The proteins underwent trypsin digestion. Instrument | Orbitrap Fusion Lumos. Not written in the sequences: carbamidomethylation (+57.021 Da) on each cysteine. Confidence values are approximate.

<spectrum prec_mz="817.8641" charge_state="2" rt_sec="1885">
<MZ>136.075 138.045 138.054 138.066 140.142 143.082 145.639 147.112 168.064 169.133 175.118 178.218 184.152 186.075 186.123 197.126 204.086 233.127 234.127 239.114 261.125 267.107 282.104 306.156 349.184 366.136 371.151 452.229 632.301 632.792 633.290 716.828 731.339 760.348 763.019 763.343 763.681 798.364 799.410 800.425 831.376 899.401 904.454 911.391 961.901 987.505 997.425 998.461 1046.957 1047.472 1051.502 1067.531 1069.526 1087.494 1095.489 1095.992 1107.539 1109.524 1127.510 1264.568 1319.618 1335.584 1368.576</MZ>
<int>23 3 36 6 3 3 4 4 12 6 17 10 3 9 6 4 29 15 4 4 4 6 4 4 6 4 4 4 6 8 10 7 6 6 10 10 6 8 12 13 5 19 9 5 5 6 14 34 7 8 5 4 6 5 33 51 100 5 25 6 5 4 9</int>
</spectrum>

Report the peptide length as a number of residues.
16 residues in total.

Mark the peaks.
998.461	y10
1095.489	b12
1127.510	y11
136.075	immonium Y
899.401	y9
175.118	y1
633.290	y12++ iso1
798.364	y8
632.792	y12++
716.828	y14++
760.348	y15++
1264.568	y12
1109.524	y11-H2O
306.156	y2
282.104	b3-H2O
371.151	b4

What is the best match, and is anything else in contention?
DSPAHEVTGSGGAYMR
Estimated confidence: confident, 99%
Alternative assignments: none close

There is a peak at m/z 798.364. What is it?
m/z 798.364 is identified as y8, representing the last 8 residues (GSGGAYMR), charge 1+.

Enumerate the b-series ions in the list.
b4 and b12.

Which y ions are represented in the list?
y1, y2, y8, y9, y10, y11, y12, y14 and y15.